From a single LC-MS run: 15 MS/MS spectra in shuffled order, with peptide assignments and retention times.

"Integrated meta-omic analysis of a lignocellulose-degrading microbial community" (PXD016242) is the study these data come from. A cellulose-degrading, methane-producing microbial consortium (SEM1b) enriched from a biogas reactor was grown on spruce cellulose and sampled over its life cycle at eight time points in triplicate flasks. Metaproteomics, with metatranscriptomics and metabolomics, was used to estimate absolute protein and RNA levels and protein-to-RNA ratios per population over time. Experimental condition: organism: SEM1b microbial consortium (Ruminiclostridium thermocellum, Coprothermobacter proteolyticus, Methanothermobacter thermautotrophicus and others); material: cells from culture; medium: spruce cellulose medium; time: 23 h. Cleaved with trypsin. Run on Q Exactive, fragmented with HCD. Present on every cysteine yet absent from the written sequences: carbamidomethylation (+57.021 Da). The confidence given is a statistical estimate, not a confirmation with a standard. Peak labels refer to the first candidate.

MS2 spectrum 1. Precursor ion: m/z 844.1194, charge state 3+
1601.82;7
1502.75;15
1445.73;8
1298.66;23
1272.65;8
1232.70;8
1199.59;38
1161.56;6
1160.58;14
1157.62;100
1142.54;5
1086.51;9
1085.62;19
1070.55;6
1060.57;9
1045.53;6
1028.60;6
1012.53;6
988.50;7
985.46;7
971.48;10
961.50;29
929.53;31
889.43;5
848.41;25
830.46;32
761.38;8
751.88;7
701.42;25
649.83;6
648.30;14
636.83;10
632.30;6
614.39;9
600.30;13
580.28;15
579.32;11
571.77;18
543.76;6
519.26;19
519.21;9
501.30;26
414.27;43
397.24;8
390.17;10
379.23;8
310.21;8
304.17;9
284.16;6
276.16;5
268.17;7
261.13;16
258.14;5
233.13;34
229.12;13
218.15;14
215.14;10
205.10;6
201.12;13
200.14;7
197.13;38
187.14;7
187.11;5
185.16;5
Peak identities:
m/z 187.14: a(2)
m/z 197.13: b(2)-18
m/z 200.14: y(2)-18
m/z 201.12: y(2)-17
m/z 205.10: int FG
m/z 215.14: b(2)
m/z 218.15: y(2)
m/z 229.12: int VE
m/z 268.17: int PVA
m/z 284.16: int SPV
m/z 304.17: int VFG
m/z 397.24: y(4)-17
m/z 414.27: y(4)
m/z 501.30: y(5)
m/z 600.30: b(11)^2
m/z 614.39: y(6)
m/z 649.83: b(12)^2
m/z 701.42: y(7)
m/z 751.88: b(14)^2
m/z 830.46: y(8)
m/z 929.53: y(9)
m/z 971.48: b(9)
m/z 1028.60: y(10)
m/z 1070.55: b(10)
m/z 1085.62: y(11)
m/z 1199.59: b(11)
m/z 1232.70: y(12)
m/z 1298.66: b(12)
m/z 1445.73: b(13)
m/z 1502.75: b(14)
m/z 1601.82: b(15)
What it could be:
1. ITGDAIREDVEVFGVVESISPVAK [very strong]
Retention time: 56.2 min

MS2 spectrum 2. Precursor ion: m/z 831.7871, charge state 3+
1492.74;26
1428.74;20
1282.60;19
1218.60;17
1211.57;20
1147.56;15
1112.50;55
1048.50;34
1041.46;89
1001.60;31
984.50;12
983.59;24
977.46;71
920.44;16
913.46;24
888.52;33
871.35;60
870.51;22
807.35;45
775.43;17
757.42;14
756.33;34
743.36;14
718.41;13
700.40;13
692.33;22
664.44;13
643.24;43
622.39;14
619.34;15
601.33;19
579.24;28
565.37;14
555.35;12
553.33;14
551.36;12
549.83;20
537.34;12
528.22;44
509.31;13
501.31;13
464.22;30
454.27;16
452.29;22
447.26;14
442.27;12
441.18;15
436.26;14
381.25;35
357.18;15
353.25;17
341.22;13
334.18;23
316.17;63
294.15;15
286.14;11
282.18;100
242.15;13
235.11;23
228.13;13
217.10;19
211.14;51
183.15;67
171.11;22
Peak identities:
m/z 171.11: int AV
m/z 183.15: int LP-28
m/z 211.14: int LP
m/z 217.10: b(2)-18
m/z 228.13: int AVG
m/z 235.11: b(2)
m/z 242.15: int AVA
m/z 282.18: int PIA
m/z 286.14: int GID
m/z 294.15: y(2)
m/z 316.17: b(3)-18
m/z 334.18: b(3)
m/z 341.22: int AVGL
m/z 357.18: int AGID
m/z 381.25: int GLLP
m/z 441.18: y(3)
m/z 447.26: b(4)
m/z 452.29: int PIAVA
m/z 464.22: y(4)-64
m/z 509.31: int PIAVAG
m/z 528.22: y(4)
m/z 579.24: y(5)-64
m/z 601.33: b(6)-18
m/z 619.34: b(6)
m/z 643.24: y(5)
m/z 692.33: y(6)-64
m/z 700.40: b(7)-18
m/z 718.41: b(7)
m/z 756.33: y(6)
m/z 757.42: b(8)-18
m/z 775.43: b(8)
m/z 807.35: y(7)-64
m/z 870.51: b(9)-18
m/z 871.35: y(7)
m/z 888.52: b(9)
m/z 920.44: y(8)-64
m/z 977.46: y(9)-64
m/z 983.59: b(10)-18
m/z 1001.60: b(10)
m/z 1041.46: y(9)
m/z 1048.50: y(10)-64
m/z 1112.50: y(10)
m/z 1147.56: y(11)-64
m/z 1211.57: y(11)
m/z 1218.60: y(12)-64
m/z 1282.60: y(12)
m/z 1428.74: y(14)-64
m/z 1492.74: y(14)
What it could be:
1. FSVLTAVGLLPIAVAGIDIDSM(ox)M(ox)K [very strong]
Retention time: 79.2 min

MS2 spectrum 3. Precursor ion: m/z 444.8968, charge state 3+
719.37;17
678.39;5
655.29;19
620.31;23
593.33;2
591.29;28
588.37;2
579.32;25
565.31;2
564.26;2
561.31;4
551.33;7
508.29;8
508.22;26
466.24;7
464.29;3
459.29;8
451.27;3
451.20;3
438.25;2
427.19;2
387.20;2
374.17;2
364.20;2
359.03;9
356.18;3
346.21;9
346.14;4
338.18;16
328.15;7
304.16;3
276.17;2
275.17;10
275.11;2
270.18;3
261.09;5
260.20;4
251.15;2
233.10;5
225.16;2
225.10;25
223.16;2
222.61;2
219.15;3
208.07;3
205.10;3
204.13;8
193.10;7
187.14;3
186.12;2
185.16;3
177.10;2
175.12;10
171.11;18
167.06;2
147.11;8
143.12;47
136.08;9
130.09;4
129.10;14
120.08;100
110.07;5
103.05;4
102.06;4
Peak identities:
m/z 102.06: imm E
m/z 110.07: imm H
m/z 120.08: imm F
m/z 143.12: int LG-28
m/z 171.11: int LG
m/z 175.12: y(1)
m/z 177.10: int FG-28
m/z 205.10: int FG
m/z 223.16: int HI-28
m/z 225.10: b(2)
m/z 251.15: int HI
m/z 304.16: y(2)
m/z 328.15: y(5)^2
m/z 338.18: b(3)
m/z 387.20: y(3)-64
m/z 451.20: y(3)
m/z 451.27: b(4)
m/z 508.22: y(4)
m/z 508.29: b(5)
m/z 551.33: a(6)
m/z 561.31: b(6)-18
m/z 579.32: b(6)
m/z 591.29: y(5)-64
m/z 655.29: y(5)
m/z 678.39: b(7)
What it could be:
1. SHILGAVFGM(ox)ER [very strong]
Retention time: 29.5 min

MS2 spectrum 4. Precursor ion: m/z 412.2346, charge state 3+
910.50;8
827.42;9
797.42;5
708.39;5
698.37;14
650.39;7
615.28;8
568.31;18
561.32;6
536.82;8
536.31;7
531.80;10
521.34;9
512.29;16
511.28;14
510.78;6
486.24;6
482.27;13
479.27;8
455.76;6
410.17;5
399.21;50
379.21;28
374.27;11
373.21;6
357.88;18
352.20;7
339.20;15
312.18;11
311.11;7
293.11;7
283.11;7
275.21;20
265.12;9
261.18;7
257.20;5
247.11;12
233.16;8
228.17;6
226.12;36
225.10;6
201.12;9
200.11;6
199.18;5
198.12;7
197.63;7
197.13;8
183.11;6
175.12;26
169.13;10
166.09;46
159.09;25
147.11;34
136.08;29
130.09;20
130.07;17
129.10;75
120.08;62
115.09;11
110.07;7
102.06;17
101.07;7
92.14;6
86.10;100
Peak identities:
m/z 86.10: imm L/I
m/z 101.07: imm Q
m/z 102.06: imm E
m/z 120.08: imm F
m/z 129.10: y(1)-18
m/z 130.09: y(1)-17
m/z 147.11: y(1)
m/z 169.13: a(2)
m/z 197.13: b(2)
m/z 257.20: y(2)-18
m/z 261.18: y(4)^2
m/z 275.21: y(2)
m/z 339.20: int PQL
m/z 374.27: y(3)
m/z 379.21: y(9)^3
m/z 455.76: y(7)^2
m/z 486.24: int PQLM(ox)
m/z 510.78: y(8)-18^2
m/z 511.28: y(8)-17^2
m/z 521.34: y(4)
m/z 536.31: y(9)-64^2
m/z 536.82: y(9)-64^2+i
m/z 568.31: y(9)^2
m/z 615.28: int PQLM(ox)E
m/z 650.39: y(5)
m/z 797.42: y(6)
m/z 910.50: y(7)
What it could be:
1. VPQLM(ox)EFVKK [very strong]
Retention time: 24.5 min

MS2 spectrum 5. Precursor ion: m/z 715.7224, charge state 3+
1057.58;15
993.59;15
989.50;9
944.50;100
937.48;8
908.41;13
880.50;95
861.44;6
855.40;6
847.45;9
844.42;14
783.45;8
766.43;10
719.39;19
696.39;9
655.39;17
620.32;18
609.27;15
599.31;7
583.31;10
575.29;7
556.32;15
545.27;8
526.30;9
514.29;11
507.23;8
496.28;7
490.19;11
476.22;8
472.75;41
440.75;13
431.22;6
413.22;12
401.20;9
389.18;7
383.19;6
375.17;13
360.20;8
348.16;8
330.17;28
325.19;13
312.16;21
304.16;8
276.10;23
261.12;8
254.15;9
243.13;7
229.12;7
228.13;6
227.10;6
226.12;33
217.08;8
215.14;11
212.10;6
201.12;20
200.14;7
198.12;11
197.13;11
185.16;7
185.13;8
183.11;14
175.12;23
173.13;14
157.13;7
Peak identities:
m/z 157.13: int LA-28
m/z 173.13: a(2)
m/z 175.12: y(1)
m/z 183.11: b(2)-18
m/z 185.13: int LA
m/z 198.12: int PQ-28
m/z 200.14: int QV-28
m/z 201.12: b(2)
m/z 215.14: int EL-28
m/z 217.08: int SE
m/z 226.12: int PQ
m/z 228.13: int QV
m/z 243.13: int EL
m/z 261.12: int IM(ox)
m/z 276.10: int M(ox)Q
m/z 312.16: b(3)-18
m/z 325.19: int PQV
m/z 330.17: b(3)
m/z 348.16: int SIM(ox)
m/z 360.20: y(3)
m/z 375.17: int M(ox)QV
m/z 389.18: int IM(ox)Q
m/z 401.20: int SELA
m/z 440.75: y(8)-64^2
m/z 472.75: y(8)^2
m/z 476.22: int SIM(ox)Q
m/z 496.28: b(5)-18
m/z 507.23: y(4)
m/z 514.29: b(5)
m/z 556.32: y(5)-64
m/z 583.31: b(6)-18
m/z 620.32: y(5)
m/z 655.39: y(6)-64
m/z 696.39: b(7)-18
m/z 719.39: y(6)
m/z 783.45: y(7)-64
m/z 847.45: y(7)
m/z 861.44: b(8)
m/z 880.50: y(8)-64
m/z 944.50: y(8)
m/z 989.50: b(9)
m/z 993.59: y(9)-64
m/z 1057.58: y(9)
What it could be:
1. LSELASIM(ox)QVLPQVLM(ox)NAR [very strong]
Retention time: 60.8 min

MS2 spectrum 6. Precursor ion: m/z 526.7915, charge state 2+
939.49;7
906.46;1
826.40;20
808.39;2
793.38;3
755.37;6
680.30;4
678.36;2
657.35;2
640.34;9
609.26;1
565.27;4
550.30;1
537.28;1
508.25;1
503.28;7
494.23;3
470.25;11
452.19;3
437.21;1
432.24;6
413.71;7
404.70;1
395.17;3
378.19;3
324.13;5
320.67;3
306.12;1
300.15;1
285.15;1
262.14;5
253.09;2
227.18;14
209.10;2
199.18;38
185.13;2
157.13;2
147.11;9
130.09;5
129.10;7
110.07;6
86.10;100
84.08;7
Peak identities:
m/z 84.08: imm K-17
m/z 86.10: imm L/I
m/z 110.07: imm H
m/z 129.10: y(1)-18
m/z 130.09: y(1)-17
m/z 147.11: y(1)
m/z 157.13: int LA-28
m/z 185.13: int LA
m/z 199.18: a(2)
m/z 209.10: int HA
m/z 227.18: b(2)
m/z 253.09: int DH
m/z 262.14: y(2)
m/z 300.15: int LAD
m/z 320.67: y(6)^2
m/z 324.13: int ADH
m/z 378.19: y(7)^2
m/z 395.17: int ADHA
m/z 404.70: y(8)-18^2
m/z 413.71: y(8)^2
m/z 432.24: y(4)
m/z 437.21: int LADH
m/z 470.25: y(9)^2
m/z 503.28: y(5)
m/z 550.30: b(5)
m/z 640.34: y(6)
m/z 678.36: b(7)
m/z 755.37: y(7)
m/z 808.39: y(8)-18
m/z 826.40: y(8)
m/z 906.46: b(9)
m/z 939.49: y(9)
What it could be:
1. ILADHAGLDK [very strong]
Retention time: 16.4 min

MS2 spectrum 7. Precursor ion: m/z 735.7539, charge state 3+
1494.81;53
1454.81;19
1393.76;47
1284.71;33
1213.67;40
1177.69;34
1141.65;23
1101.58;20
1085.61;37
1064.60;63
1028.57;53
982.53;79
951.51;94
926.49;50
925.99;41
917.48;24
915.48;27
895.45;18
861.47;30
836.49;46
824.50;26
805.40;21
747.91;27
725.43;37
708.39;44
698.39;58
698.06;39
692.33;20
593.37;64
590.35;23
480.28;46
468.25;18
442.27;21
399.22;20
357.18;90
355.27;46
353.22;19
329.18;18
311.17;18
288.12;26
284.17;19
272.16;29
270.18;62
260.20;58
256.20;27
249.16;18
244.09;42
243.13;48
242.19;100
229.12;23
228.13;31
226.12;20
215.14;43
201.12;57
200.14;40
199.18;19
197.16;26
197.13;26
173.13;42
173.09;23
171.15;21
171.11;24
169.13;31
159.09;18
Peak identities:
m/z 169.13: b(3)-18^2
m/z 171.11: int IG
m/z 197.13: int IT-18
m/z 200.14: int NI-28
m/z 201.12: int ID-28
m/z 215.14: int IT
m/z 228.13: int NI
m/z 229.12: int ID
m/z 242.19: b(2)
m/z 243.13: int IE
m/z 244.09: int EN
m/z 260.20: y(2)
m/z 311.17: int NIT-18
m/z 329.18: int NIT
m/z 355.27: b(3)
m/z 357.18: int IEN
m/z 480.28: y(4)
m/z 593.37: y(5)
m/z 698.06: y(18)^3
m/z 698.39: y(18)^3+i
m/z 708.39: y(6)
m/z 747.91: y(13)^2
m/z 836.49: y(7)
m/z 861.47: y(15)^2
m/z 917.48: y(16)-17^2
m/z 925.99: y(16)^2
m/z 926.49: y(16)^2+i
m/z 951.51: y(8)
m/z 982.53: y(17)^2
m/z 1028.57: b(9)
m/z 1064.60: y(9)
m/z 1141.65: b(10)
m/z 1177.69: y(10)
m/z 1393.76: y(12)
m/z 1494.81: y(13)
What it could be:
1. IKIENITSELIDKDIGYIK [very strong]
Retention time: 46.8 min

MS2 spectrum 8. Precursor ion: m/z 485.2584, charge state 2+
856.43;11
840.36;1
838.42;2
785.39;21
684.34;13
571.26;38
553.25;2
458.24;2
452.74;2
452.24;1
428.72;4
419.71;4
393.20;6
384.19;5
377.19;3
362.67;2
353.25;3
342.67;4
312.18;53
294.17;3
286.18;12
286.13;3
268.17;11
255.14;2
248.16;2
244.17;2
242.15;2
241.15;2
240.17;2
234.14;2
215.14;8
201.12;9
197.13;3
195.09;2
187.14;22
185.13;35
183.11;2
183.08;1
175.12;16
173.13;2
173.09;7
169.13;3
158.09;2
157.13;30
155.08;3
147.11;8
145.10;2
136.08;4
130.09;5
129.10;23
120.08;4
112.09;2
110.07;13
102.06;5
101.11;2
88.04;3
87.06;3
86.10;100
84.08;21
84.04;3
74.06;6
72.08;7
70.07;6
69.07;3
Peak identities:
m/z 74.06: imm T
m/z 86.10: imm L/I
m/z 88.04: imm D
m/z 110.07: imm H
m/z 112.09: imm R-17
m/z 145.10: int AT-28
m/z 155.08: int AT-18
m/z 157.13: a(2)
m/z 158.09: y(1)-17
m/z 173.09: int AT
m/z 173.13: int LS-28
m/z 175.12: y(1)
m/z 183.11: int LS-18
m/z 185.13: b(2)
m/z 187.14: int TL-28
m/z 197.13: int TL-18
m/z 201.12: int LS
m/z 215.14: int TL
m/z 268.17: b(3)-18
m/z 286.13: y(5)^2
m/z 286.18: b(3)
m/z 294.17: y(2)-18
m/z 312.18: y(2)
m/z 342.67: y(6)^2
m/z 384.19: y(7)-18^2
m/z 393.20: y(7)^2
m/z 419.71: y(8)-18^2
m/z 428.72: y(8)^2
m/z 553.25: y(5)-18
m/z 571.26: y(5)
m/z 684.34: y(6)
m/z 785.39: y(7)
m/z 838.42: y(8)-18
m/z 856.43: y(8)
What it could be:
1. IATLSGDHR [very strong]
Retention time: 13.2 min

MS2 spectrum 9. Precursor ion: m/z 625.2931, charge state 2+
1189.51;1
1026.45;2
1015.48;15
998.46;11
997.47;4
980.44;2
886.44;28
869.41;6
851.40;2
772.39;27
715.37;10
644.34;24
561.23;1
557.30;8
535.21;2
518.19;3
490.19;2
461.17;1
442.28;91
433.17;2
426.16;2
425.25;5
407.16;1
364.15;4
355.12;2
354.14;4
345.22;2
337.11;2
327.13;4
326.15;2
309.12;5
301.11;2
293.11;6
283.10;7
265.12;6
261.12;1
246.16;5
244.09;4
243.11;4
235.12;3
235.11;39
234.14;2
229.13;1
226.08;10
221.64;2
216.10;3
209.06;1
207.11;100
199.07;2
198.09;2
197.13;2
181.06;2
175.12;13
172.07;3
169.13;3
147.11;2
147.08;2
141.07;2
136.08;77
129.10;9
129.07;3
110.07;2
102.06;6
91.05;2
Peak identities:
m/z 102.06: imm E
m/z 129.07: int GA
m/z 136.08: imm Y
m/z 169.13: int PV-28
m/z 172.07: int NG
m/z 175.12: y(1)
m/z 197.13: int PV
m/z 198.09: int GAS-18
m/z 207.11: a(2)
m/z 216.10: int GAS
m/z 226.08: int EN-18
m/z 229.13: y(2)-17
m/z 235.11: b(2)
m/z 243.11: int NGA
m/z 244.09: int EN
m/z 246.16: y(2)
m/z 265.12: int YE-28
m/z 283.10: int ENG-18
m/z 293.11: int YE
m/z 301.11: int ENG
m/z 345.22: y(3)
m/z 364.15: b(3)
m/z 407.16: int YEN
m/z 425.25: y(4)-17
m/z 442.28: y(4)
m/z 461.17: b(4)-17
m/z 518.19: b(5)-17
m/z 535.21: b(5)
m/z 557.30: y(5)
m/z 644.34: y(6)
m/z 715.37: y(7)
m/z 772.39: y(8)
m/z 869.41: y(9)-17
m/z 886.44: y(9)
m/z 997.47: y(10)-18
m/z 998.46: y(10)-17
m/z 1015.48: y(10)
What it could be:
1. AYENGASDPVAR [very strong]
Retention time: 15.1 min

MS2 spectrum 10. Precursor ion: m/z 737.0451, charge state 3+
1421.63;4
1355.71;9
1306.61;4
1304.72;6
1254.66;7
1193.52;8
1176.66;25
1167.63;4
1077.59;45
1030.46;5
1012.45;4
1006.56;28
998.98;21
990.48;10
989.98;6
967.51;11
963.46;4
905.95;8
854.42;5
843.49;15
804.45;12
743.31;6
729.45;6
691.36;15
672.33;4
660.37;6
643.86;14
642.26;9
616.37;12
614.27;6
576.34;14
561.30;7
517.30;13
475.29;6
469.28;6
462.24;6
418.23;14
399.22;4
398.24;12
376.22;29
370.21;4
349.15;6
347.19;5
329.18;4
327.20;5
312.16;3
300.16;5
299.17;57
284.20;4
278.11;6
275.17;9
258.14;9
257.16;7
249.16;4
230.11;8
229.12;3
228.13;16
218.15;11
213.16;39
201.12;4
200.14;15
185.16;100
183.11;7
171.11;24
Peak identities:
m/z 171.11: int VA
m/z 183.11: int SL-18
m/z 185.16: a(2)
m/z 201.12: int SL
m/z 213.16: b(2)
m/z 229.12: int ID
m/z 230.11: int TQ
m/z 257.16: y(2)-18
m/z 258.14: y(2)-17
m/z 275.17: y(2)
m/z 284.20: b(3)
m/z 329.18: int VTQ
m/z 376.22: y(3)
m/z 399.22: b(4)
m/z 475.29: y(4)
m/z 576.34: y(5)
m/z 691.36: y(6)
m/z 804.45: y(7)
m/z 854.42: b(9)
m/z 905.95: y(17)^2
m/z 963.46: y(18)^2
m/z 967.51: y(8)
m/z 989.98: y(19)-18^2
m/z 990.48: y(19)-17^2
m/z 998.98: y(19)^2
m/z 1167.63: y(10)
m/z 1254.66: y(11)
m/z 1355.71: y(12)
What it could be:
1. LVADGGFGHTSSLYIDTVTQK [very strong]
Retention time: 37.3 min

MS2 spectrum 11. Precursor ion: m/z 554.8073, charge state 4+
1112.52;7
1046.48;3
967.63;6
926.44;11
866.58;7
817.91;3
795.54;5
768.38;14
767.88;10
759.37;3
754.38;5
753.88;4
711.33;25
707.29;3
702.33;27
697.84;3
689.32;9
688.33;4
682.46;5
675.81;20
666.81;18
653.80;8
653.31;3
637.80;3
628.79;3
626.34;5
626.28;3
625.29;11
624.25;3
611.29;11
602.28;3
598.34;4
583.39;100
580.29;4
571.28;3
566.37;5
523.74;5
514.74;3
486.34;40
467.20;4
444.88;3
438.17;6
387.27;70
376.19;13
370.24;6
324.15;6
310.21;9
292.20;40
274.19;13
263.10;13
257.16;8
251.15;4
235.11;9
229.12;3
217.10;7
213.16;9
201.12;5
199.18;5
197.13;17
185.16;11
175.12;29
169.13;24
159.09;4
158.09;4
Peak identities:
m/z 158.09: y(1)-17
m/z 159.09: imm W
m/z 169.13: int VP-28
m/z 175.12: y(1)
m/z 185.16: int LV-28
m/z 197.13: int VP
m/z 201.12: int DI-28
m/z 213.16: int LV
m/z 229.12: int DI
m/z 235.11: a(2)
m/z 251.15: int LH
m/z 257.16: y(2)-17
m/z 263.10: b(2)
m/z 274.19: y(2)
m/z 292.20: y(5)^2
m/z 310.21: int LVP
m/z 324.15: int WH
m/z 370.24: y(3)-17
m/z 376.19: b(3)
m/z 387.27: y(3)
m/z 438.17: int HAND
m/z 486.34: y(4)
m/z 566.37: y(5)-17
m/z 583.39: y(5)
m/z 625.29: b(10)^2
m/z 666.81: b(11)-18^2
m/z 675.81: b(11)^2
m/z 682.46: y(6)
m/z 702.33: b(12)-18^2
m/z 711.33: b(12)^2
m/z 767.88: b(13)^2
m/z 768.38: b(13)^2+i
m/z 795.54: y(7)
m/z 866.58: y(8)
m/z 926.44: b(8)
m/z 967.63: y(9)
m/z 1112.52: b(9)
What it could be:
1. FDILHANDWHTALVPVLVR [very strong]
Retention time: 54.8 min

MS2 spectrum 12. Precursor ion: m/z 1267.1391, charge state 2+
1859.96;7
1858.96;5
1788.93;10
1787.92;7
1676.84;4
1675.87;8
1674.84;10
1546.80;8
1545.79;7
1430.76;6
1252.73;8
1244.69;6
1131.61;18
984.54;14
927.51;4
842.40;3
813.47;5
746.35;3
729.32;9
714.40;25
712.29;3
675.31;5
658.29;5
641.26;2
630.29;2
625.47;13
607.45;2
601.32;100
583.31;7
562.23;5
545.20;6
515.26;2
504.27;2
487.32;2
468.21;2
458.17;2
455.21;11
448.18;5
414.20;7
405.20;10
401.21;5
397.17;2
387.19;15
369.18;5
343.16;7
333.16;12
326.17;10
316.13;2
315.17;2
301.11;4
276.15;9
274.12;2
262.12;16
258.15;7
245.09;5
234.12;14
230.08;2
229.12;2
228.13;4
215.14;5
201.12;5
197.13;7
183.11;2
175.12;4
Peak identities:
m/z 197.13: int PV
m/z 201.12: int DL-28
m/z 229.12: int DL
m/z 230.08: int ND
m/z 234.12: a(2)
m/z 245.09: b(2)-17
m/z 258.15: y(2)-18
m/z 262.12: b(2)
m/z 276.15: y(2)
m/z 301.11: int AND
m/z 316.13: b(3)-17
m/z 326.17: int PVE
m/z 333.16: b(3)
m/z 343.16: int NDL
m/z 387.19: y(3)-18
m/z 405.20: y(3)
m/z 414.20: int ANDL
m/z 448.18: int FAND
m/z 455.21: int PVEE
m/z 504.27: y(4)
m/z 545.20: b(5)-17
m/z 562.23: b(5)
m/z 583.31: y(5)-18
m/z 601.32: y(5)
m/z 658.29: b(6)-17
m/z 675.31: b(6)
m/z 714.40: y(6)
m/z 729.32: b(7)-17
m/z 746.35: b(7)
m/z 813.47: y(7)
m/z 842.40: b(8)-17
m/z 927.51: y(8)
m/z 984.54: y(9)
m/z 1131.61: y(10)
m/z 1244.69: y(11)
m/z 1430.76: y(12)
m/z 1545.79: y(13)
m/z 1546.80: y(13)+i
m/z 1674.84: y(14)
m/z 1787.92: y(15)
m/z 1788.93: y(15)+i
m/z 1858.96: y(16)
m/z 1859.96: y(16)+i
What it could be:
1. NFANDLALEDWLFGNVLPVEEK [very strong]
Retention time: 77.0 min

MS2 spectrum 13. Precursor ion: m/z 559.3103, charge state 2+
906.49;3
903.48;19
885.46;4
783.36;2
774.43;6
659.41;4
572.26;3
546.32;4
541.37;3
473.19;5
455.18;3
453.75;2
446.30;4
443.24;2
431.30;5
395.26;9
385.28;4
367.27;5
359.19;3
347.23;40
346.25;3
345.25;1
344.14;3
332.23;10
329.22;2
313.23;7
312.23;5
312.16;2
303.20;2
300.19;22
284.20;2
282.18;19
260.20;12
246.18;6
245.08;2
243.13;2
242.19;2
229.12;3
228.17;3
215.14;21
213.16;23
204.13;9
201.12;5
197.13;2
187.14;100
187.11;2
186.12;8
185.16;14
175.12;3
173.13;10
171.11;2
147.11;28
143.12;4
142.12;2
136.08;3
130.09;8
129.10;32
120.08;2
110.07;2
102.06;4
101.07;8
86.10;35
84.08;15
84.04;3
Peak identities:
m/z 84.04: imm E-18
m/z 84.08: imm K-17
m/z 86.10: imm L/I
m/z 102.06: imm E
m/z 129.10: y(1)-18
m/z 130.09: y(1)-17
m/z 147.11: y(1)
m/z 186.12: y(2)-18
m/z 187.11: y(2)-17
m/z 187.14: a(2)
m/z 197.13: b(2)-18
m/z 201.12: int DI-28
m/z 204.13: y(2)
m/z 215.14: b(2)
m/z 228.17: int VK
m/z 229.12: int DI
m/z 243.13: int IE
m/z 245.08: int ED
m/z 332.23: y(3)
m/z 344.14: int DID
m/z 431.30: y(4)
m/z 443.24: y(8)-18^2
m/z 473.19: int EDID
m/z 546.32: y(5)
m/z 659.41: y(6)
m/z 774.43: y(7)
m/z 885.46: y(8)-18
m/z 903.48: y(8)
What it could be:
1. TIEDIDVKGK [very strong]
Retention time: 16.9 min

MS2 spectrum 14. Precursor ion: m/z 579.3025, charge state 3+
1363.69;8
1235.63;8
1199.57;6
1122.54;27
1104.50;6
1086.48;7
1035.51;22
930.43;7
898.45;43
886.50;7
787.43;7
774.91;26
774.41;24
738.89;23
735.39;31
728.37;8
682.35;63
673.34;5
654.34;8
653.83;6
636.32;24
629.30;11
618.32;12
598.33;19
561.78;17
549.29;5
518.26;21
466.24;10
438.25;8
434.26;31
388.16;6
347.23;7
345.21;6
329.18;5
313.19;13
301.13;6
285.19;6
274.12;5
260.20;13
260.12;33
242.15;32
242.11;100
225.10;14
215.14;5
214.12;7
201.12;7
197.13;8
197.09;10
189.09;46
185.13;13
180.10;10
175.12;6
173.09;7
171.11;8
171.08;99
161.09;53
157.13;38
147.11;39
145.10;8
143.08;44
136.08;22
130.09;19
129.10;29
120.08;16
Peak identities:
m/z 129.10: y(1)-18
m/z 130.09: y(1)-17
m/z 136.08: imm Y
m/z 145.10: int TA-28
m/z 147.11: y(1)
m/z 157.13: int AI-28
m/z 161.09: a(2)
m/z 171.08: b(2)-18
m/z 171.11: int IG
m/z 173.09: int TA
m/z 185.13: int AI
m/z 189.09: b(2)
m/z 201.12: int LS
m/z 225.10: int SH
m/z 242.11: b(3)-18
m/z 242.15: int AIG
m/z 260.12: b(3)
m/z 260.20: y(2)
m/z 301.13: int HY
m/z 313.19: int AIGA
m/z 329.18: int GALS
m/z 347.23: y(3)
m/z 388.16: int SHY
m/z 434.26: y(4)
m/z 518.26: y(9)^2
m/z 549.29: y(5)
m/z 561.78: y(10)^2
m/z 618.32: y(11)^2
m/z 636.32: y(6)
m/z 653.83: y(12)^2
m/z 654.34: y(12)^2+i
m/z 673.34: y(13)-18^2
m/z 682.35: y(13)^2
m/z 735.39: y(7)
m/z 738.89: y(14)^2
m/z 774.41: y(15)^2
m/z 774.91: y(15)^2+i
m/z 898.45: y(8)
m/z 1035.51: y(9)
m/z 1122.54: y(10)
m/z 1235.63: y(11)
m/z 1363.69: y(13)
What it could be:
1. STAIGALSHYVSDSSIK [very strong]
Retention time: 34.3 min

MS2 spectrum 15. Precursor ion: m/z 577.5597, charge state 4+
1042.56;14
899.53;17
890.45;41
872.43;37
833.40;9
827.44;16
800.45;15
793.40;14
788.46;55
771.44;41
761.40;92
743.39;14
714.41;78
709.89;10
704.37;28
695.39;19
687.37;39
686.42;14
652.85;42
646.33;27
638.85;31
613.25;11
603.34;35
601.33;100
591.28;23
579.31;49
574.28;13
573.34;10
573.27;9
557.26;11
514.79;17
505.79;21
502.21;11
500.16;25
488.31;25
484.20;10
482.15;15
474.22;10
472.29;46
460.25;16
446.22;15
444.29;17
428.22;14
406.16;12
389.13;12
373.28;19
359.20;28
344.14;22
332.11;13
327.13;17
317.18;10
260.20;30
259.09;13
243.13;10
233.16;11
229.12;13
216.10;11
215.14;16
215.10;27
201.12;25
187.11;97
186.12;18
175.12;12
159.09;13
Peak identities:
m/z 186.12: int GK
m/z 201.12: int DL-28
m/z 215.14: int TI
m/z 229.12: int DL
m/z 243.13: int IE
m/z 259.09: int EE
m/z 260.20: y(2)
m/z 332.11: int TDD
m/z 344.14: int DDL
m/z 359.20: b(3)
m/z 373.28: y(3)
m/z 389.13: int GTDD
m/z 406.16: int EEF
m/z 444.29: a(4)
m/z 472.29: b(4)
m/z 488.31: y(4)
m/z 505.79: b(9)-18^2
m/z 514.79: b(9)^2
m/z 573.34: a(5)
m/z 579.31: b(10)^2
m/z 601.33: b(5)
m/z 603.34: y(5)
m/z 652.85: b(11)^2
m/z 686.42: a(6)
m/z 714.41: b(6)
m/z 743.39: y(7)-18
m/z 761.40: y(7)
m/z 771.44: b(7)
m/z 872.43: y(8)-18
m/z 890.45: y(8)
m/z 899.53: b(8)
What it could be:
1. RTTIEIGKEEFLEGTDDLLK [very strong]
Retention time: 41.4 min